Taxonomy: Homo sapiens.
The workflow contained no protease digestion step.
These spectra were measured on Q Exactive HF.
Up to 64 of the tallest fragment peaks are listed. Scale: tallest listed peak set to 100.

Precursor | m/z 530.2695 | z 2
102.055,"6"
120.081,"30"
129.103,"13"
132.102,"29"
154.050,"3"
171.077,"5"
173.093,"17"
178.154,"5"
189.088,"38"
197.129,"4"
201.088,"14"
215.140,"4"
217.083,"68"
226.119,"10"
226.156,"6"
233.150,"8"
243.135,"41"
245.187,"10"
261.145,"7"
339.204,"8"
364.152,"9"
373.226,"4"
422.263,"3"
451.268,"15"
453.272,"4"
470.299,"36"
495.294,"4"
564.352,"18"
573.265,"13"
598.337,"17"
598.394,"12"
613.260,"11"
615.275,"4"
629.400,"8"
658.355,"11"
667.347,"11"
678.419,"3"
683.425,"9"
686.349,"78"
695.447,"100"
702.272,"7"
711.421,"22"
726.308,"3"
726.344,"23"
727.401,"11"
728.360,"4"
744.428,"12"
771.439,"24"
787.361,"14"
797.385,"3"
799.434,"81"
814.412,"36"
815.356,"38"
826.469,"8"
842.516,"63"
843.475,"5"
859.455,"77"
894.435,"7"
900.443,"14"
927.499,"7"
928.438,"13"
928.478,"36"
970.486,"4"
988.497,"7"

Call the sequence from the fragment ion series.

Taking the precursor at m/z 530.2695 with its charge of 2+, we get a neutral mass of 1058.524 Da.

y fragments, read from the C-terminus, starting with one water and one proton (19.018):
y1 132.102: +113.084 = L/I
y2 245.187: +113.085 = L/I
y(n) 629.400: +384.213 = an unread stretch
y(n) 744.428: +115.028 = D
y(n) 859.455: +115.027 = D
y(n) 988.497: +129.042 = E
From the last y ion to the intact peptide (MH+): 71.03 = A

b series, N-terminal residue first, counted from a proton (1.007):
b2 201.088: +200.081 = a mass that would fit A + E, or C + P
b(n) 702.272: +501.184 = an unread stretch
b(n) 815.356: +113.084 = L/I
b(n) 928.438: +113.082 = L/I
Spacing between the final b ion and MH+ minus water: 113.08 = L/I

The complement of y 629.400 lies 271.13 from b 702.272: a mass that would fit D + R

Combined: AEDD[gap 271.13]LLL. These steps give only the mass of each gap. L = Leu or Ile.

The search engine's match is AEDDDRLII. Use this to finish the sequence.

DR accounts for the 271.13 gap (calc. 271.128).
Calculated mass 1058.524 Da; observed 1058.524 Da.

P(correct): 99%
Peak identities:
859.455 y7
815.356 b7
132.102 y1
173.093 a2
787.361 a7
900.443 a8
201.088 b2
928.438 b8
744.428 y6
727.401 y6-NH3
245.187 y2
629.400 y5
702.272 b6
988.497 y8
102.055 imm. E
970.486 y8-H2O